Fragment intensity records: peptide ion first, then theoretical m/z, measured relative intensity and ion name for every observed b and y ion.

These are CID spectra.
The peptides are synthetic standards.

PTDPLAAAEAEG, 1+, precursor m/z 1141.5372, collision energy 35
411.19 = 1 b_4+, 524.27 = 5 b_5+, 595.31 = 11 b_6+, 618.27 = 2 y_7+, 666.35 = 24 b_7+
737.38 = 28 b_8+, 828.41 = 21 y_9+, 866.43 = 58 b_9+, 937.46 = 66 b_10+, 943.44 = 2 y_10+
1066.51 = 100 b_11+

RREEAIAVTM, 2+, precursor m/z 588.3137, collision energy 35
251.11 = 22 y_2+, 313.21 = 25 b_2+, 321.67 = 13 b_5++, 350.17 = 2 y_3+, 378.21 = 34 b_6++
413.73 = 84 b_7++, 421.21 = 2 y_4+, 442.25 = 5 b_3+, 463.26 = 100 b_8++, 510.26 = 1 y_9++
513.79 = 52 b_9++, 534.30 = 2 y_5+, 571.29 = 16 b_4+, 605.33 = 1 y_6+, 642.33 = 3 b_5+
734.38 = 1 y_7+, 755.42 = 5 b_6+, 826.45 = 10 b_7+, 863.42 = 1 y_8+, 925.52 = 9 b_8+
1019.52 = 2 y_9+

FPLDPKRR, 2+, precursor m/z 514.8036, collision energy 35
175.12 = 15 y_1+, 245.13 = 4 b_2+, 278.69 = 47 y_4++, 331.22 = 3 y_2+, 336.20 = 10 y_5++
349.70 = 2 b_6++, 358.21 = 2 b_3+, 392.74 = 4 y_6++, 427.75 = 1 b_7++, 441.27 = 13 y_7++
473.24 = 97 b_4+, 556.37 = 100 y_4+, 671.39 = 8 y_5+, 698.39 = 2 b_6+, 784.48 = 3 y_6+
854.49 = 12 b_7+

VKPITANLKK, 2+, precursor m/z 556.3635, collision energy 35
228.17 = 14 b_2+, 442.78 = 31 y_8++, 483.31 = 1 b_9++, 502.33 = 1 y_4+, 506.83 = 5 y_9++
539.36 = 4 b_5+, 573.37 = 1 y_5+, 674.42 = 5 y_6+, 787.50 = 1 y_7+, 837.52 = 2 b_8+
884.56 = 100 y_8+, 965.61 = 4 b_9+

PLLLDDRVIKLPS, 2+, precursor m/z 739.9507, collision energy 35
211.14 = 1 b_2+, 316.19 = 6 y_3+, 324.23 = 5 b_3+, 437.31 = 2 b_4+, 444.28 = 4 y_4+
461.77 = 2 b_8++, 518.31 = 2 b_9++, 552.34 = 6 b_5+, 557.37 = 1 y_5+, 582.36 = 27 b_10++
634.88 = 8 y_11++, 638.90 = 100 b_11++, 667.37 = 4 b_6+, 687.43 = 21 b_12++, 691.42 = 2 y_12++
812.54 = 5 y_7+, 823.47 = 2 b_7+, 922.54 = 6 b_8+, 927.56 = 8 y_8+, 1035.62 = 23 b_9+
1042.59 = 4 y_9+, 1155.67 = 3 y_10+, 1163.71 = 21 b_10+, 1268.76 = 2 y_11+, 1276.80 = 31 b_11+

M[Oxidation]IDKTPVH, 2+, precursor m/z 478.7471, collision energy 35
156.08 = 63 y_1+, 255.15 = 5 y_2+, 261.13 = 14 b_2+, 348.69 = 2 y_6++, 352.20 = 22 y_3+
376.15 = 14 b_3+, 401.21 = 14 b_7++, 405.23 = 3 y_7++, 453.25 = 18 y_4+, 504.25 = 5 b_4+
581.34 = 20 y_5+, 605.30 = 12 b_5+, 696.37 = 49 y_6+, 702.35 = 2 b_6+, 801.42 = 100 b_7+
809.45 = 4 y_7+

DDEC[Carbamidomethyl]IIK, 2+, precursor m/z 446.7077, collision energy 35
147.11 = 35 y_1+, 231.06 = 48 b_2+, 260.20 = 30 y_2+, 331.68 = 3 y_5++, 360.10 = 12 b_3+
373.28 = 9 y_3+, 389.19 = 9 y_6++, 520.13 = 7 b_4+, 533.31 = 34 y_4+, 633.22 = 24 b_5+
662.35 = 100 y_5+, 746.30 = 56 b_6+, 777.38 = 2 y_6+

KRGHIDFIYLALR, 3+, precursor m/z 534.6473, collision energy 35
175.12 = 6 y_1+, 240.15 = 3 b_4++, 288.20 = 8 y_2+, 296.69 = 11 b_5++, 318.20 = 3 y_5++
342.22 = 2 b_3+, 354.20 = 39 b_6++, 359.24 = 23 y_3+, 374.74 = 2 y_6++, 427.74 = 53 b_7++
448.27 = 4 y_7++, 472.32 = 39 y_4+, 479.28 = 12 b_4+, 484.28 = 83 b_8++, 505.79 = 4 y_8++
562.33 = 2 y_9++, 565.81 = 33 b_9++, 592.37 = 6 b_5+, 622.35 = 21 b_10++, 630.86 = 3 y_10++
635.39 = 100 y_5+, 657.87 = 8 b_11++, 659.37 = 5 y_11++, 707.39 = 11 b_6+, 714.41 = 10 b_12++
737.42 = 22 y_12++, 748.47 = 20 y_6+, 854.46 = 8 b_7+, 895.54 = 26 y_7+, 967.55 = 4 b_8+
1010.57 = 8 y_8+

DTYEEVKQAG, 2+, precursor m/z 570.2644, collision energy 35
217.08 = 4 b_2+, 275.14 = 3 y_3+, 380.15 = 2 b_3+, 403.23 = 26 y_4+, 433.20 = 2 b_7++
462.23 = 16 y_8++, 497.23 = 43 b_8++, 502.30 = 12 y_5+, 509.19 = 6 b_4+, 532.75 = 100 b_9++
631.34 = 10 y_6+, 638.23 = 7 b_5+, 737.30 = 24 b_6+, 760.38 = 9 y_7+, 865.39 = 6 b_7+
923.45 = 7 y_8+, 993.45 = 20 b_8+

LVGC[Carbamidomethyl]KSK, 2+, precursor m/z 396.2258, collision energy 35
213.16 = 18 b_2+, 234.14 = 2 y_2+, 270.18 = 1 b_3+, 290.15 = 5 y_5++, 339.68 = 13 y_6++
522.27 = 2 y_4+, 558.31 = 1 b_5+, 579.29 = 100 y_5+, 645.34 = 2 b_6+, 678.36 = 7 y_6+

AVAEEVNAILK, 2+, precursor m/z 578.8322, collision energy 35
171.11 = 8 b_2+, 242.15 = 11 b_3+, 260.20 = 18 y_2+, 371.19 = 13 b_4+, 373.28 = 9 y_3+
393.74 = 1 y_7++, 444.32 = 11 y_4+, 458.26 = 2 y_8++, 493.78 = 75 y_9++, 500.24 = 18 b_5+
543.31 = 7 y_10++, 558.36 = 32 y_5+, 599.30 = 14 b_6+, 657.43 = 39 y_6+, 713.35 = 5 b_7+
784.38 = 7 b_8+, 786.47 = 49 y_7+, 897.47 = 20 b_9+, 915.51 = 34 y_8+, 986.55 = 100 y_9+
1010.55 = 15 b_10+